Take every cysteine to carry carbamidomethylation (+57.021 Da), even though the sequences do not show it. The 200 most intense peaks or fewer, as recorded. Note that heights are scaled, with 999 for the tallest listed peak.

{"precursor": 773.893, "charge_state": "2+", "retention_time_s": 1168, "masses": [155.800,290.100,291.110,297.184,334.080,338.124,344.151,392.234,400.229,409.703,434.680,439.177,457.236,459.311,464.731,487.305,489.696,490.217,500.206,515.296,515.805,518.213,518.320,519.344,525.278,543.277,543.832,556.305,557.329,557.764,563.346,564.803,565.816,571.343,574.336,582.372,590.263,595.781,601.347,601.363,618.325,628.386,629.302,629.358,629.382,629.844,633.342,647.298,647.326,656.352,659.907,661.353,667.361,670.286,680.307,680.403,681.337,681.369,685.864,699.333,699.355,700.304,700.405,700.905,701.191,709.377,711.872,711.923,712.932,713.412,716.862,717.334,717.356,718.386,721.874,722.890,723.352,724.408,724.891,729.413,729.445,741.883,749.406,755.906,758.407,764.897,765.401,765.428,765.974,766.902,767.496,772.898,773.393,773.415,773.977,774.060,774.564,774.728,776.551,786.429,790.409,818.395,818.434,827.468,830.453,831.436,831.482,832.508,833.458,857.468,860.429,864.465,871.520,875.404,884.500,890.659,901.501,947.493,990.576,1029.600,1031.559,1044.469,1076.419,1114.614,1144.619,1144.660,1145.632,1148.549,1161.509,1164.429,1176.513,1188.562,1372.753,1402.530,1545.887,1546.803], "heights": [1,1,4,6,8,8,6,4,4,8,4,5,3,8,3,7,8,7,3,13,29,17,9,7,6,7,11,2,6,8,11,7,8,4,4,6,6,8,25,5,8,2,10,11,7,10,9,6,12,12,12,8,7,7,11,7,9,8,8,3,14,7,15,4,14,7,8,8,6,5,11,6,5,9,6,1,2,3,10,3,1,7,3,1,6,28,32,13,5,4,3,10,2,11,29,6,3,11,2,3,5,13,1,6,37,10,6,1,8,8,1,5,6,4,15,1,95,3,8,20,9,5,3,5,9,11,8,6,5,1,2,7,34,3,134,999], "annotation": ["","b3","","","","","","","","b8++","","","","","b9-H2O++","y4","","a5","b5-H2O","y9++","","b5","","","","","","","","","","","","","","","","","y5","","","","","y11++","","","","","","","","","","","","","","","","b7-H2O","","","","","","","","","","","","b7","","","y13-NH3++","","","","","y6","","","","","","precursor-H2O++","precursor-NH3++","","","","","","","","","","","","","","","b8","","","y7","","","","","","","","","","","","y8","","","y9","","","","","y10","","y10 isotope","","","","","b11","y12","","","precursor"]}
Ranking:
1. SSDLDKATQNQLAR 0.90
Modified residues: none; Formula: C62H107N21O25; Calculated monoisotopic mass: 1545.7747 Da; Bonds covered: 10 of 13; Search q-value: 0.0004; Organism: Arabidopsis thaliana; Observed mass: 1545.771 Da; Termini: one end was not made by the enzyme

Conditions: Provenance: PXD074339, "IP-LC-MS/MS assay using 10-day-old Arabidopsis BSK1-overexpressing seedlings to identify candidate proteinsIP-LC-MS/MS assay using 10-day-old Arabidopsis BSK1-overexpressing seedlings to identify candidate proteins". The biological source of the sample is Arabidopsis thaliana. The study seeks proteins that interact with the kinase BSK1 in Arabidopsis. Sample conditions: material: seedlings; time: 10 days; extract: anti-GFP immunoprecipitation. The proteins underwent trypsin digestion. Instrument and fragmentation method: timsTOF Pro, CID.